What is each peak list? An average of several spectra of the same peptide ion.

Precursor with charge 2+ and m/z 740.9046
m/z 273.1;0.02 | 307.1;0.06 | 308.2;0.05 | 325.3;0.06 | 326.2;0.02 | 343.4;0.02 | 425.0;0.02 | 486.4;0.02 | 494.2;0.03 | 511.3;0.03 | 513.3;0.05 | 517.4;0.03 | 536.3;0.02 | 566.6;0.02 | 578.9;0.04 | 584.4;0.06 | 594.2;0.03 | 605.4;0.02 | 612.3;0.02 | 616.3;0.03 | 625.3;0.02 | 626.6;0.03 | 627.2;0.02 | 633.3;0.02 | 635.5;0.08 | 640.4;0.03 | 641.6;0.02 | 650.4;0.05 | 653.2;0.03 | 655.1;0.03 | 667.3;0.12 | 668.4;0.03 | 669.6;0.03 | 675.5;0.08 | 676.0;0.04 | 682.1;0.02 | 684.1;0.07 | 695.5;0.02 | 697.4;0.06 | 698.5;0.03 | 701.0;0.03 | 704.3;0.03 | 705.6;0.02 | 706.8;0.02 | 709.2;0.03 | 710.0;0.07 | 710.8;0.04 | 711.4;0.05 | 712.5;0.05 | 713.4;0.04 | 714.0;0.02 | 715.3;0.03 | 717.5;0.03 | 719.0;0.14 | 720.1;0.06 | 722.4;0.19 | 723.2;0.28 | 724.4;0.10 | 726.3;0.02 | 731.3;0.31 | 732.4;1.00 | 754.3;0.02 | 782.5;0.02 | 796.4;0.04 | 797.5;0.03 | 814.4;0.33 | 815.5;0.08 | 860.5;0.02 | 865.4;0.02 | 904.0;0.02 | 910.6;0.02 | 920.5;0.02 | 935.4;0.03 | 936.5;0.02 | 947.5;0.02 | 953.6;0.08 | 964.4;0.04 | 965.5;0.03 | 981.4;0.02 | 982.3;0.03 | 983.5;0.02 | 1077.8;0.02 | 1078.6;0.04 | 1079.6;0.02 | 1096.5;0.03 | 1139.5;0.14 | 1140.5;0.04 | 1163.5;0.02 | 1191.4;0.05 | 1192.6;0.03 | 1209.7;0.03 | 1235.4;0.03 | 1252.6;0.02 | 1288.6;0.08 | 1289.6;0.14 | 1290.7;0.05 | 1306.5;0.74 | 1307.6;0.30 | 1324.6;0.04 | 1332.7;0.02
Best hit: NPLWRPTVNLDR
Match confidence: very high
Molecular formula: C66H105N21O18
Calculated monoisotopic mass: 1479.7946 Da
Bonds covered: 7 of 11
Order not shown by the fragments: N1-P2, L3-W4, P6-T7, L10-D11
Fragment assignments:
y2-NH3+	273.1
b3-H2O+	307.1
b4-NH3+	494.2
b4+	511.3
y4+	517.4
y5+	616.3
y10++	635.5
b5-NH3+	650.4
b5+	667.3
b5+ iso1	668.4
y7-H2O+	796.4
y7+	814.4
y7+ iso1	815.5
b7+	865.4
b8-NH3+	947.5
y8-NH3+	953.6
b8+	964.4
b8+ iso1	965.5
b9+	1078.6
b9+ iso1	1079.6
y9-NH3+	1139.5
y9-NH3+ iso1	1140.5
y10-NH3+	1252.6
b11-H2O+	1288.6
b11-NH3+	1289.6
b11-NH3+ iso1	1290.7
b11+	1306.5
b11+ iso1	1307.6

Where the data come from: Sampled organism(s): Schizosaccharomyces pombe. Peptide fragmentation: CID. MS2 resolution: low (0.5 m/z tolerance).